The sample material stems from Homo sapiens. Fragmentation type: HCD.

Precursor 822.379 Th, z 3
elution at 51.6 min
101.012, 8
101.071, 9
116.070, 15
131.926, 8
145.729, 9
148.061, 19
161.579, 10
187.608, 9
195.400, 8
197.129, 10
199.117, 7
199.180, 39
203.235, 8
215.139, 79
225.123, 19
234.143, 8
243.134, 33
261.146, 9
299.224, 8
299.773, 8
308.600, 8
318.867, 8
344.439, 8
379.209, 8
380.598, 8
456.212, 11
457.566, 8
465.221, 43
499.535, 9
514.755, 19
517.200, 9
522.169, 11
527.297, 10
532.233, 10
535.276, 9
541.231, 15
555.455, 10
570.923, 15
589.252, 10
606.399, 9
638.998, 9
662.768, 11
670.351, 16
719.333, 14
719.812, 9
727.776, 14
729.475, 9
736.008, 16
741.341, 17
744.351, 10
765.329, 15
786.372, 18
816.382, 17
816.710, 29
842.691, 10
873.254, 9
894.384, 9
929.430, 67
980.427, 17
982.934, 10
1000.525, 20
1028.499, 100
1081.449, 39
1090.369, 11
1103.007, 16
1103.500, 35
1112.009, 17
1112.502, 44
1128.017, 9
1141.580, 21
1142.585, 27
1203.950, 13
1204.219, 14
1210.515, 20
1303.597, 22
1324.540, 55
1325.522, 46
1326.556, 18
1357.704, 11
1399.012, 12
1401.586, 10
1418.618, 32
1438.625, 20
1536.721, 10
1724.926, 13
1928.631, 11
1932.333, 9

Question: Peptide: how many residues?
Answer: 21 amino acid residues.

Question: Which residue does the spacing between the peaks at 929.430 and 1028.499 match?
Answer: For a gap of 99.069, the match is valine (V), with residue mass 99.068.

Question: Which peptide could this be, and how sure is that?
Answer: (ac)-TVETRDGQVINETSQHHDDLE
Match confidence: 99%

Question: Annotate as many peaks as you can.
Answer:
| m/z | ion |
|---|---|
| 101.071 | imm. Q |
| 116.070 | a1 |
| 148.061 | y1 |
| 215.139 | a2 |
| 225.123 | b2-H2O |
| 243.134 | b2 |
| 261.146 | y2 |
| 456.212 | b8-H2O++ |
| 465.221 | b8++ |
| 514.755 | b9++ |
| 532.233 | y9-H2O++ |
| 541.231 | y9++ |
| 662.768 | y11++ |
| 744.351 | b6 |
| 765.329 | y6 |
| 816.382 | precursor-H2O+++ |
| 816.710 | precursor-NH3+++ |
| 929.430 | b8 |
| 1028.499 | b9 |
| 1081.449 | y9 |
| 1103.007 | b19++ |
| 1103.500 | y19-NH3++ |
| 1112.009 | y19++ |
| 1112.502 | y19++ 13C |
| 1141.580 | b10 |
| 1142.585 | b10 13C |
| 1210.515 | y10 |
| 1324.540 | y11 |
| 1536.721 | y13 |

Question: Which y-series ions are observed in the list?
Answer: y1, y2, y6, y9, y10, y11, y13 and y19.

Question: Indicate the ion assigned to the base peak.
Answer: The ion b9 accounts for m/z 1028.499: the first 9 residues (TVETRDGQV), charge 1+.

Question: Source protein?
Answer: Vimentin (VIM, P08670), residues 446 to 466.